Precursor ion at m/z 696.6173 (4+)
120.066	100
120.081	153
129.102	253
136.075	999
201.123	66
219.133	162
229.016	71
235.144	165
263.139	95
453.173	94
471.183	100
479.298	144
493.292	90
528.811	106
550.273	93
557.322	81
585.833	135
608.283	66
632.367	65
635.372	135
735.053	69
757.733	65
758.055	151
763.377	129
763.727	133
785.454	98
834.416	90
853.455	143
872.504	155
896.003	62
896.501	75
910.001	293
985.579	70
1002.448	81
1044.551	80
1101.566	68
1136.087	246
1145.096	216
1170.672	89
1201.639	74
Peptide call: KGPKGLGFSIAGGVGNQHIPGDNSIYVT (confident, 99%)
Molecular formula: C124H195N35O38
Bonds covered: 16 of 27
Order taken from the database: K1-P3, K4-F8, G15-H18, P20-D22
Interpreted peaks: 120.07 [y1] | 219.13 [y2] | 834.42 [y25³⁺] | 785.45 [b8] | 872.50 [b9] | 985.58 [b10] | 493.29 [b10²⁺] | 528.81 [b11²⁺] | 557.32 [b12²⁺] | 1170.67 [b13] | 585.83 [b13²⁺] | 635.37 [b14²⁺] | 853.46 [b18²⁺] | 910.00 [b19²⁺] | 1044.55 [b22²⁺] | 1101.57 [b23²⁺] | 1145.10 [b24²⁺] | 763.73 [b24³⁺] | 1201.64 [b25²⁺] | 201.12 [y2-H2O] | 1136.09 [b24-H2O²⁺] | 235.14 [int(YV-CO)] | 263.14 [int(YV)] | 471.18 [int(PGDNS)] | 120.08 [imm F] | 136.08 [imm Y]

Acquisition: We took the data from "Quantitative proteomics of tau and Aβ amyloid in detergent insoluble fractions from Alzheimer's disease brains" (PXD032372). organism=Homo sapiens. Experimental condition: material: frontal cortex; clinical group: Alzheimer's disease. Proteins were subjected to digestion with Lys-N. Peptides were fragmented with HCD and the spectra were recorded on Orbitrap Eclipse.